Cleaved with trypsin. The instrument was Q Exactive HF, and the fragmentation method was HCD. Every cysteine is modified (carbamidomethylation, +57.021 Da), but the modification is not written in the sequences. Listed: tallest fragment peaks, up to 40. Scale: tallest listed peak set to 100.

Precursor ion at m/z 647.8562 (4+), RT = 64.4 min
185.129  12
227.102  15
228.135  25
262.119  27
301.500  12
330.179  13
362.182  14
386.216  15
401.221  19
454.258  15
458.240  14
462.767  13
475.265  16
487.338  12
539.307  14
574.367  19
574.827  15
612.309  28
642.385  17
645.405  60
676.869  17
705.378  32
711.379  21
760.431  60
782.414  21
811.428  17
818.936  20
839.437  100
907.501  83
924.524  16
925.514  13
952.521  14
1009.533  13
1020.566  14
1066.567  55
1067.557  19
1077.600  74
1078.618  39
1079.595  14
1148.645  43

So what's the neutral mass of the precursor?
2587.396 Da, obtained as 4 × (m/z − 1.00728).

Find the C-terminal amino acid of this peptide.
Arginine (R)

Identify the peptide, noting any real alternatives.
- TQRPEVAGLGGLGGFAGLFDASALKR: 0.99

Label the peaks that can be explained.
internal AL (185.13), internal PE (227.10), internal VAG (228.14), internal GGF (262.12), b3 (386.22), y8^2 (454.26), y4 (487.34), y10^2 (539.31), y5 (574.37), y11^2 (574.83), b5 (612.31), y6 (645.41), y13^2 (676.87), y14^2 (705.38), b6 (711.38), y7 (760.43), b7 (782.41), y17^2 (818.94), b8 (839.44), y8 (907.50), a9 (924.52), b9 (952.52), b10 (1009.53), b11 (1066.57), y10 (1077.60), y11 (1148.65)